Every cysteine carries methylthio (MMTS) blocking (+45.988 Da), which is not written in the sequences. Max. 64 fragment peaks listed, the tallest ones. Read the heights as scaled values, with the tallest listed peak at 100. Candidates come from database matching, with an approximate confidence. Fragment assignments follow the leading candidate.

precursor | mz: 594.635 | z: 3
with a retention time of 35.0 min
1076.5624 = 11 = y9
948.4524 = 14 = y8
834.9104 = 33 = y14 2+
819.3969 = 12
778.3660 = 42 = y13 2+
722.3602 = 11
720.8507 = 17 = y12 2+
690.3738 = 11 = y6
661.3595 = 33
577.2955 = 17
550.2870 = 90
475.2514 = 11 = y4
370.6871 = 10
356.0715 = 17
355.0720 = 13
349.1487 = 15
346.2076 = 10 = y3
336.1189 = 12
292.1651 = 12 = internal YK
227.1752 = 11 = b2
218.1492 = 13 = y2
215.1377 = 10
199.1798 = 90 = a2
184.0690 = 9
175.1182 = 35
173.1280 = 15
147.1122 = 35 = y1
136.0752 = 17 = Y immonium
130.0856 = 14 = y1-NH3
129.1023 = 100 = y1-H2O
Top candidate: IIDSNYKEESKEQAK (prob. 99%)
Chemical formula: C76H124N20O29
Monoisotopic mass: 1780.8843 Da
Bond coverage: 10 of 14
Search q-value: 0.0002
Source protein: Protein SSO2 (SSO2, P39926)
Position in protein: 135-149
Residues whose order the peaks leave open: S4-Y6, S10-K11

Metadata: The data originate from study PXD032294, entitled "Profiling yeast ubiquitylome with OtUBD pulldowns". Organism: Saccharomyces cerevisiae. Protease used: trypsin. Acquisition instrument: Q Exactive.